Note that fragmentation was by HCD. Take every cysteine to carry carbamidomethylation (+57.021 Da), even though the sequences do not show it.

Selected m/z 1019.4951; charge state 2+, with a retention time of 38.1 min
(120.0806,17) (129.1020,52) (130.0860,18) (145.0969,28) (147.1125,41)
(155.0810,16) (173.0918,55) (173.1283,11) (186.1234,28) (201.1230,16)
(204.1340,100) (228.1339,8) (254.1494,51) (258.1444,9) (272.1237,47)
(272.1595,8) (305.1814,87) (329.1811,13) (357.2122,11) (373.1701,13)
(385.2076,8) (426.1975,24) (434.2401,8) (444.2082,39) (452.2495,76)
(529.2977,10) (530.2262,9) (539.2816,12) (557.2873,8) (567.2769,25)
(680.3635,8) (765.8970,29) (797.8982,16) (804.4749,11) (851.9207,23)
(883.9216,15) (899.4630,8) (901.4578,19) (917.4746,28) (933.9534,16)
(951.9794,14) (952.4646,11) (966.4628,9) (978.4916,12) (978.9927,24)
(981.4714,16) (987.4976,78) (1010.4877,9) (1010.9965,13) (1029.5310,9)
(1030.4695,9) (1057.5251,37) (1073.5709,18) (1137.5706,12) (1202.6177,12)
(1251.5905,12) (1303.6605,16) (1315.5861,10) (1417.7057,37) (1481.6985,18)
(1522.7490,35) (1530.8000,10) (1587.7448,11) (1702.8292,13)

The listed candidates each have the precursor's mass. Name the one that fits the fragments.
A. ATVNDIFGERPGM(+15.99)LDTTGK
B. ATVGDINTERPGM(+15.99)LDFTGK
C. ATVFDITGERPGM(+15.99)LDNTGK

B. Matched b and y ions: 6 for A, 17 for B and 6 for C.

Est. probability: 99%
What each peak is:
204.1340,y2
305.1814,y3
987.4976,parent-CH4SO^2+
452.2495,y4
173.0918,b2
129.1020,y1-H2O
254.1494,b3-H2O
272.1237,internal VGD
147.1125,y1
444.2082,b5
1057.5251,b10
1417.7057,y13-CH4SO
1522.7490,b15-CH4SO
765.8970,y14-CH4SO^2+
145.0969,a2
917.4746,y9-CH4SO
186.1234,y2-H2O
567.2769,y5
426.1975,b5-H2O
851.9207,y16-CH4SO^2+
1481.6985,y13
1073.5709,y10-CH4SO
130.0860,y1-NH3
120.0806,immonium F
797.8982,y14^2+
981.4714,y9
1303.6605,y12-CH4SO
155.0810,b2-H2O
201.1230,internal TV
883.9216,y16^2+
329.1811,b4
1010.9965,parent-H2O^2+ isotope
373.1701,internal TVGD
1702.8292,y16-CH4SO
539.2816,b6-H2O
1137.5706,y10
1202.6177,y11-CH4SO
173.1283,internal TV-CO
529.2977,a6
1029.5310,a10
1010.4877,parent-H2O^2+
258.1444,internal TVG
530.2262,internal PGM(+15.99)LD
272.1595,b3
385.2076,internal VGDI
434.2401,y4-H2O
680.3635,y6
228.1339,internal IN
557.2873,b6